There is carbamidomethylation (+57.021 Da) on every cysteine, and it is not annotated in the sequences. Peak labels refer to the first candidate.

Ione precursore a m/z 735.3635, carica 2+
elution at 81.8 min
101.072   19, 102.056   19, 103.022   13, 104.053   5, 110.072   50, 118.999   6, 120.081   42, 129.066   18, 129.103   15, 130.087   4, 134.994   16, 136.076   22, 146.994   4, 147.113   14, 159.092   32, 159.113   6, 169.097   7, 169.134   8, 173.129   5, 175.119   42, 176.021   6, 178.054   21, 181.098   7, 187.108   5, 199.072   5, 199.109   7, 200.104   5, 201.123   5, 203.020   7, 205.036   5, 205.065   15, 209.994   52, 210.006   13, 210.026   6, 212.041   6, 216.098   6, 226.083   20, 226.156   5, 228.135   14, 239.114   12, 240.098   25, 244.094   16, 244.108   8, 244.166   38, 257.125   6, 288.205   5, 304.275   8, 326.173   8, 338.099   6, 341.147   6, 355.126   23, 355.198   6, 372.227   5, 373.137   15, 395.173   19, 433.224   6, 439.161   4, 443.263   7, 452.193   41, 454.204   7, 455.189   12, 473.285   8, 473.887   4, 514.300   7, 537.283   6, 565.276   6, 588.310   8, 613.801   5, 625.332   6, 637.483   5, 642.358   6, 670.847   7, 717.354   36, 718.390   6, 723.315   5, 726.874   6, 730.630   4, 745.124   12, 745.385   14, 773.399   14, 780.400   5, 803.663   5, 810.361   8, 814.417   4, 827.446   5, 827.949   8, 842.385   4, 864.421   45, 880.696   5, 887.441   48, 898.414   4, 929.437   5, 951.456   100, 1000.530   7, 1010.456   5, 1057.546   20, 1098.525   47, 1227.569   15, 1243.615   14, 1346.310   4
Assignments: 147.113 = y(1)+; 244.166 = y(2)+; 372.227 = y(3)+; 443.263 = y(4)+; 514.300 = y(5)+; 642.358 = y(6)+; 773.399 = y(7)+; 887.441 = y(8)+; 1000.530 = y(9)+; 1057.546 = y(10)+; 1243.615 = y(11)+; 670.847 = y(12)++; 1098.525 = b(10)+; 129.103 = y(1)-H2O+; 130.087 = y(1)-NH3+; 226.156 = y(2)-H2O+; 355.198 = y(3)-NH3+; 625.332 = y(6)-NH3+; 613.801 = y(11)-NH3++; 395.173 = b(3)-H2O+; 452.193 = b(4)-H2O+; 565.276 = b(5)-H2O+; 810.361 = b(7)-H2O+; 1010.456 = b(9)-NH3+; 102.056 = a(1)+; 199.109 = a(2)+; 101.072 = imm. Q; 104.053 = imm. M; 159.092 = imm. W
Peptide call: EPWGLNMQAAQPK
Assignment confidence: 99%
Elemental formula: C65H100N18O19S; Precursor error: -0.6 ppm; Matched intensity: 32%; Bonds covered: 12 of 12; Measured neutral mass: 1468.712 Da; Stretches of unproven order: none

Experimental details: Organism of origin: Homo sapiens. Recorded for this sample: strain: U2OS; material: cells; method: Q Exactive HF. The proteins were cleaved with trypsin. Peptides were fragmented with HCD.